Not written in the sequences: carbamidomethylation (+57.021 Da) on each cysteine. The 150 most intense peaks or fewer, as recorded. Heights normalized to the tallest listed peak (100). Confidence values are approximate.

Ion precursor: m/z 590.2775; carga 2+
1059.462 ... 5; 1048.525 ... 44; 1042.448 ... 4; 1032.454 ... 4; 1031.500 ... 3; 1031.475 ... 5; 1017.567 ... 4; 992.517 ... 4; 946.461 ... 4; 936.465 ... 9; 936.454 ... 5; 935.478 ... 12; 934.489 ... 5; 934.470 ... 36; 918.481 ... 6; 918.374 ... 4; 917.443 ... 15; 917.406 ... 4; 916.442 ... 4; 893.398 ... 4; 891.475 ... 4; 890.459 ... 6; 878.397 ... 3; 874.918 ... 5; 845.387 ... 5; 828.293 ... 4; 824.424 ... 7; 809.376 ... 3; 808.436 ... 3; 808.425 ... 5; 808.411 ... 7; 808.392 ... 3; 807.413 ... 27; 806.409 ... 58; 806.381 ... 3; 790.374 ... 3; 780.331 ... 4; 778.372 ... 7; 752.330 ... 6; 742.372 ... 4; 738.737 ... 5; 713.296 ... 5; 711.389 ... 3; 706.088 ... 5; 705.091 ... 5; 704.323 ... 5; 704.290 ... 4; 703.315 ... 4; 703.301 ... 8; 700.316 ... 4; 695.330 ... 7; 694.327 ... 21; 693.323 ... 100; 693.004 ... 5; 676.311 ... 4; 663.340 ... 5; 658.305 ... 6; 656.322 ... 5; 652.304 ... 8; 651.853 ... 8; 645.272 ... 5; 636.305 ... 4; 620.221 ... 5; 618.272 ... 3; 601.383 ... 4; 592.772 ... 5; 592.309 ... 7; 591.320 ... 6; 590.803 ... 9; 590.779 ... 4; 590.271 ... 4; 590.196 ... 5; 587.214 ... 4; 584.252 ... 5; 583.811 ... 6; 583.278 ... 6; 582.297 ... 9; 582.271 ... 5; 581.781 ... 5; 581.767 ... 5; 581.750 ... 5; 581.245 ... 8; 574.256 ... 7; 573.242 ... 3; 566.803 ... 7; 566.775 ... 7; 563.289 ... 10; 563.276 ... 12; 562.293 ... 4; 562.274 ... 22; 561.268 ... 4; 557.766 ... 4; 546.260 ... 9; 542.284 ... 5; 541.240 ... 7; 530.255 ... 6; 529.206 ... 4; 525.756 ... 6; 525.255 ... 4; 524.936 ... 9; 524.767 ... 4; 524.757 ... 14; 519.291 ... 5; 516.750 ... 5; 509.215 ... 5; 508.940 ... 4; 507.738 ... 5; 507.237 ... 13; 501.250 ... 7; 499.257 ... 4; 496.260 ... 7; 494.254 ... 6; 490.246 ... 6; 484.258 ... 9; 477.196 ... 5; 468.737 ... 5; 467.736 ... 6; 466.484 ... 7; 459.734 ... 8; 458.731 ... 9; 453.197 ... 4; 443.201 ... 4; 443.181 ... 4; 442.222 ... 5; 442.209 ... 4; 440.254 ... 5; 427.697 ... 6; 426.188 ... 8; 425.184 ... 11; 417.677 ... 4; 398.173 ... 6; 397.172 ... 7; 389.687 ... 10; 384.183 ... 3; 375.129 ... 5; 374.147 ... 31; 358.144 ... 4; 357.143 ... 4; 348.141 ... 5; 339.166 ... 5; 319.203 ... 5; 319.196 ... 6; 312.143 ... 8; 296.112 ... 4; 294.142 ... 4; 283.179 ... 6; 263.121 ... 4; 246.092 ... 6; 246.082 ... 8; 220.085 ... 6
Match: MNQIMNETAK (confidence 0.99)
Formula: C47H82N14O17S2; Theoretical neutral mass: 1178.5424 Da; Cleavages seen: 6 of 9; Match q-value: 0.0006; Protein match: Chromosome partition protein Smc (NEF87_002810, A0ABY6HSP0); Protein positions: 42-51; Species: Candidatus Lokiarchaeum; Order taken from the database: N6-E7, T8-K10
Annotated peaks: 246.09 [b2]; 319.20 [y3]; 374.15 [b3]; 458.73 [y8-H2O^2+]; 467.74 [y8^2+]; 524.76 [y9^2+]; 525.26 [y9^2+ 13C]; 562.27 [y5]; 563.28 [y5 13C]; 581.77 [precursor-NH3^2+]; 582.27 [precursor-NH3^2+ 13C]; 618.27 [b5]; 693.32 [y6]; 694.33 [y6 13C]; 695.33 [y6 13C2]; 806.41 [y7]; 807.41 [y7 13C]; 808.41 [y7 13C2]; 916.44 [y8-H2O]; 917.44 [y8-NH3]; 934.47 [y8]; 935.48 [y8 13C]; 1031.48 [y9-NH3]; 1048.53 [y9]

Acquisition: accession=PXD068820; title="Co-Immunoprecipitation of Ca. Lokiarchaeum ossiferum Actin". Organism: Candidatus Lokiarchaeum ossiferum. Recorded for this sample: material: formaldehyde-crosslinked cell lysate; treatment: anti-Lokiactin antibody pull-down; extract: immunoprecipitation, on-bead digest. Enzymatic digestion was performed using trypsin. Spectra were acquired on timsTOF HT.